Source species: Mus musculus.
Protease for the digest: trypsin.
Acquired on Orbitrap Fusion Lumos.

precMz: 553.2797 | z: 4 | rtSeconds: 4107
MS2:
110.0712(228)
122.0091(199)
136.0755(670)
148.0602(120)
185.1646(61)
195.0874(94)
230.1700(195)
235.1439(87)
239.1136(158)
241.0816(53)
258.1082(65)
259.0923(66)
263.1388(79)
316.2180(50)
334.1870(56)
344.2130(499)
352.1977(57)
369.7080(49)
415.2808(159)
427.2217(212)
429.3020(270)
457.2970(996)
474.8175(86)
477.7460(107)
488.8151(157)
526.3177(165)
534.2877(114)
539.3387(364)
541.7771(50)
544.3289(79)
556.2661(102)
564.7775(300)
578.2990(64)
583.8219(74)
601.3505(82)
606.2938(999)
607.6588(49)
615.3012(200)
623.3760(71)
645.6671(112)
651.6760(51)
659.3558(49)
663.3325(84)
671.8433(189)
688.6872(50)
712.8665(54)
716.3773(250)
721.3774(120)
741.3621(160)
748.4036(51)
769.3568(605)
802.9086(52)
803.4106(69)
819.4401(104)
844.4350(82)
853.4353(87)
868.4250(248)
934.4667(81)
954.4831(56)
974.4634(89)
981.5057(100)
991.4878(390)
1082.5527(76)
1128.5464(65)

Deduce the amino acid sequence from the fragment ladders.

The precursor ion (m/z 553.2797, charge 4+) has a neutral mass of 2209.090 Da.

y series from the C-terminal end, starting value H2O + H+ (19.018):
y1 148.0602: +129.0424 = E
y? 748.4036: +600.3434 = a gap that this step does not resolve
y? 819.4401: +71.0365 = A
y? 934.4667: +115.0266 = D
y? 991.4878: +57.0211 = G
y? 1128.5464: +137.0586 = H
Gap between the last y ion and the whole peptide (MH+): 1081.55 = a gap that this step does not resolve

b ladder as read from the N-terminus, with a proton (1.007) as the base:
b1 344.2130: +343.2057 = N with the terminal +229.16
b2 457.2970: +113.0840 = L/I
b3 606.2938: +148.9968 = C(+45.99)
b4 769.3568: +163.0630 = Y
b5 868.4250: +99.0682 = V
b6 981.5057: +113.0807 = L/I
b7 1082.5527: +101.0470 = T

These singly charged ions give only part of the sequence: [+229.1629]-NLC[+45.9877]YVLTHGDA<600.3434>E. L = Leu or Ile.

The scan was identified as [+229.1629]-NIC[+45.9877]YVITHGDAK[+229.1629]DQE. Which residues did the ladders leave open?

600.3434 Da is K[+229.1629]DQ, whose residues add up to 600.343.
Calculated mass 2209.091 Da; observed 2209.090 Da.

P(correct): 0.99
Peak annotations:
m/z 110.07: imm H
m/z 136.08: imm Y
m/z 148.06: y1+
m/z 195.09: int(HG)
m/z 230.17: cleaved tag
m/z 235.14: int(YV-CO)
m/z 239.11: int(TH)
m/z 258.11: y2-H2O+
m/z 259.09: y2-NH3+
m/z 263.14: int(YV)
m/z 316.22: a1+
m/z 334.19: int(ITH-H2O)
m/z 344.21: b1+
m/z 352.20: int(ITH)
m/z 429.30: a2+
m/z 457.30: b2+
m/z 544.33: int(DAK[+229.1629])
m/z 556.27: y8-NH3++
m/z 564.78: y8++
m/z 578.30: a3+
m/z 601.35: int(K[+229.1629]DQ)
m/z 606.29: b3+
m/z 615.30: y9++
m/z 645.67: b13+++
m/z 659.36: int(DAK[+229.1629]D)
m/z 663.33: y10-NH3++
m/z 671.84: y10++
m/z 712.87: y11-NH3++
m/z 721.38: y11++
m/z 741.36: a4+
m/z 748.40: y4+
m/z 769.36: b4+
m/z 802.91: y12++
m/z 803.41: y12++ 13C
m/z 819.44: y5+
m/z 868.43: b5+
m/z 934.47: y6+
m/z 974.46: y7-NH3+
m/z 981.51: b6+
m/z 991.49: y7+
m/z 1082.55: b7+
m/z 1128.55: y8+